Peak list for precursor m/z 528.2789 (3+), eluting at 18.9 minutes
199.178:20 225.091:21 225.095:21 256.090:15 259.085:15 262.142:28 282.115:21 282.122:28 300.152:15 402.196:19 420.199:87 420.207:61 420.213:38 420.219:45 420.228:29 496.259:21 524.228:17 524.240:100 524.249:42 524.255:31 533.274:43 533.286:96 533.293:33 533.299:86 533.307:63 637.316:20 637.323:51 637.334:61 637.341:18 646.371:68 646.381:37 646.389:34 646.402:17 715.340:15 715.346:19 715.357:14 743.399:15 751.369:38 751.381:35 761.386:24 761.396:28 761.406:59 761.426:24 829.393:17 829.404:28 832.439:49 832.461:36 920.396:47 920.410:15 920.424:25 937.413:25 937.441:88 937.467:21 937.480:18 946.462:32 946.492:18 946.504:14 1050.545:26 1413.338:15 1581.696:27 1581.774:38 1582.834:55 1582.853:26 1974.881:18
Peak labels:
  262.142 y2
  420.207 y4
  533.293 y5
  646.381 y6
  761.406 y7
  832.439 y8
  946.492 y9
  225.095 b2
  282.122 b3
  524.249 b5
  637.334 b6
  751.369 b7
  937.441 b9
  1050.545 b10
  402.196 y4-H2O
  743.399 y7-H2O
  920.410 b9-NH3
  496.259 a5
  1582.834 precursor
  300.152 GLE internal
Rank 1: SHGLELNADILGTDK
How sure: 99%
Molecular formula: C67H111N19O25 | Monoisotopic mass: 1581.7999 Da | Precursor mass error: +9.5 ppm | Backbone bonds with an ion: 10 of 14 | Protein's organism: Homo sapiens

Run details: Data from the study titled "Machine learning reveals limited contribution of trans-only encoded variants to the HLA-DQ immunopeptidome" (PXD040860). This sample is of Homo sapiens origin. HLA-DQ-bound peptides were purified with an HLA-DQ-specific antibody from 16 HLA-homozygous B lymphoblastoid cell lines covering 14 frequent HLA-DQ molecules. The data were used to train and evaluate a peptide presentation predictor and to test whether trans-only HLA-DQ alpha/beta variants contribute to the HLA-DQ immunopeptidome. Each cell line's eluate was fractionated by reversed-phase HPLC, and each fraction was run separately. Experimental condition: run type: fraction series; strain: IHW09061; material: HLA-homozygous B lymphoblastoid cells; medium: RPMI with 15% fetal bovine serum and sodium pyruvate; extract: HLA-DQ-bound peptides (SPVL3 antibody affinity eluate); fraction: RP-HPLC fraction 21. Undigested sample; no protease applied. Spectrometer: TripleTOF 5600.